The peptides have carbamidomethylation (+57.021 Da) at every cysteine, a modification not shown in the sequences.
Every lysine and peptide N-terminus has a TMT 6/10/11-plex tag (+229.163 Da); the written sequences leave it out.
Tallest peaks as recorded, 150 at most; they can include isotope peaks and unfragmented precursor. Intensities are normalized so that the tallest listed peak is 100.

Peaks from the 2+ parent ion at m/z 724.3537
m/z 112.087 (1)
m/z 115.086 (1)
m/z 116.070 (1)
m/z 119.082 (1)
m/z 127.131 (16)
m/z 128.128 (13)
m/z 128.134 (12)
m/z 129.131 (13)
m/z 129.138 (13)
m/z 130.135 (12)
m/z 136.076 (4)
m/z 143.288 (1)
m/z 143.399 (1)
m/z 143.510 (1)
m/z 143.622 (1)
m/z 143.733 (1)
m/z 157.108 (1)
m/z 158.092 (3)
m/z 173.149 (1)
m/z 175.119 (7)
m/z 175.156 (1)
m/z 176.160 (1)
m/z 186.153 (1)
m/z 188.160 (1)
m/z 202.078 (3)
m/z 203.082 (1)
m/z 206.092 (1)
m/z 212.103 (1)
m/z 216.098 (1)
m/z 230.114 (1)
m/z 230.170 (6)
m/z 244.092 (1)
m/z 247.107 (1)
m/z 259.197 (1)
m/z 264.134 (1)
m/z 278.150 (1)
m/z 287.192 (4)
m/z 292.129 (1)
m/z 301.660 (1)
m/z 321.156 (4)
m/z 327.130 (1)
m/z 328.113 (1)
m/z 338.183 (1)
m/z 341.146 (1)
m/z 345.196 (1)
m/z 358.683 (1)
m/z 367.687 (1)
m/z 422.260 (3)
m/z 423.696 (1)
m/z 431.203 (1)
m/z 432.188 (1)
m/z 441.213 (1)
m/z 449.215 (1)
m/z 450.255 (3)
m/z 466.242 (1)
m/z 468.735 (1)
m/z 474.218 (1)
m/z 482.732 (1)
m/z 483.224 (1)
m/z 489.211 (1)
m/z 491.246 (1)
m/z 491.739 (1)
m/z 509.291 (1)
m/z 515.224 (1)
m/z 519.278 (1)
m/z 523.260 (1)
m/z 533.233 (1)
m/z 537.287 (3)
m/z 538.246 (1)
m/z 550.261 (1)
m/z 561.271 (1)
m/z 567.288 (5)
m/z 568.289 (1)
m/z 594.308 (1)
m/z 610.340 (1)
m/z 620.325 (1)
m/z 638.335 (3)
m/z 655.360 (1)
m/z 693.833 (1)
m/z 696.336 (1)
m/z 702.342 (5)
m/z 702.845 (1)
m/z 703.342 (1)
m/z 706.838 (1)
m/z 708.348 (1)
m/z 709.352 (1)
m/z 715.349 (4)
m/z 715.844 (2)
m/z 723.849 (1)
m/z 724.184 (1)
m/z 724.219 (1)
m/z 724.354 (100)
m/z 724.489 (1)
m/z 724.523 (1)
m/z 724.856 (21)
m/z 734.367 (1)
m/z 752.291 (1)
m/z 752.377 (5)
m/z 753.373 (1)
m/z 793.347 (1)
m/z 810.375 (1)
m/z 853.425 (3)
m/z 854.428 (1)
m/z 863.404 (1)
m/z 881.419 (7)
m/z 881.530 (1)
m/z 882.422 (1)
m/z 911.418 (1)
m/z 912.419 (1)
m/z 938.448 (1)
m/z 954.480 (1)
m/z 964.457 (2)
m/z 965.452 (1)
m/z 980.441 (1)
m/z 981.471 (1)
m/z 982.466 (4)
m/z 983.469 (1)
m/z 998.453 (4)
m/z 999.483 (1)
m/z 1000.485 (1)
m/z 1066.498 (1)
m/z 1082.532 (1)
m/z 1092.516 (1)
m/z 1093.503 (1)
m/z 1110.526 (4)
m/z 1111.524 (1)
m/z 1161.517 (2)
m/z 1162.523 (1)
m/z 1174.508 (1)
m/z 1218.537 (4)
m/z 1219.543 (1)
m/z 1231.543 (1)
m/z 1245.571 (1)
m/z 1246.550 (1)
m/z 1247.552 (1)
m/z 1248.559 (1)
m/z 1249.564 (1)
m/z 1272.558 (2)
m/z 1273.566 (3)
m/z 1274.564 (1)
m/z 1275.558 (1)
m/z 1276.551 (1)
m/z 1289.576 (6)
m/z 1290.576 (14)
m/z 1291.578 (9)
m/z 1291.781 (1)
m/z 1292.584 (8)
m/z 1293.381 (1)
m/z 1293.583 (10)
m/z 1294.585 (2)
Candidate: GYSTNETQYR
Estimated confidence: confident
PTMs: only the fixed ones; Theoretical neutral mass: 1446.6942 Da; Error: -0.9 ppm; Intensity explained: 74%; Backbone bonds with an ion: 9 of 9; Precursor neutral mass: 1446.693 Da; Order taken from the database: none
Fragment annotation:
112.087: immonium R-NH3
127.131: tag reporter
128.128: tag reporter
128.134: tag reporter
129.131: tag reporter
129.138: tag reporter
130.135: tag reporter
136.076: immonium Y
157.108: y1-H2O
158.092: y1-NH3
175.119: y1
212.103: int. TQ-H2O
216.098: int. TN
230.114: int. TQ
230.170: tag ion
244.092: int. NE
259.197: a1
264.134: int. QY-CO
287.192: b1
292.129: int. QY
321.156: y2-NH3
338.183: y2
422.260: a2
449.215: y3-NH3
450.255: b2
466.242: y3
509.291: a3
519.278: b3-H2O
537.287: b3
550.261: y4-NH3
567.288: y4
568.289: y4 isotope
610.340: a4
620.325: b4-H2O
638.335: b4
696.336: y5
715.349: parent-H2O++
724.354: parent++
724.856: parent++ isotope
734.367: b5-H2O
752.377: b5
793.347: y6-NH3
810.375: y6
853.425: a6
854.428: a6 isotope
863.404: b6-H2O
881.419: b6
882.422: b6 isotope
911.418: y7
912.419: y7 isotope
964.457: b7-H2O
965.452: b7-H2O isotope
980.441: y8-H2O
982.466: b7
983.469: b7 isotope
998.453: y8
1082.532: a8
1092.516: b8-H2O
1093.503: b8-NH3
1110.526: b8
1111.524: b8 isotope
1161.517: y9
1162.523: y9 isotope

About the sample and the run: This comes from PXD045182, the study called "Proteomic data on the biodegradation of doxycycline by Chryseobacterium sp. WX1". Species of origin: Chryseobacterium sp. P567. Conditions of this sample: strain: WX1; material: cells; time: 24 h; medium: doxycycline degradation medium. Cleavage enzyme: trypsin. Recorded with HCD fragmentation (instrument: Orbitrap Exploris 480).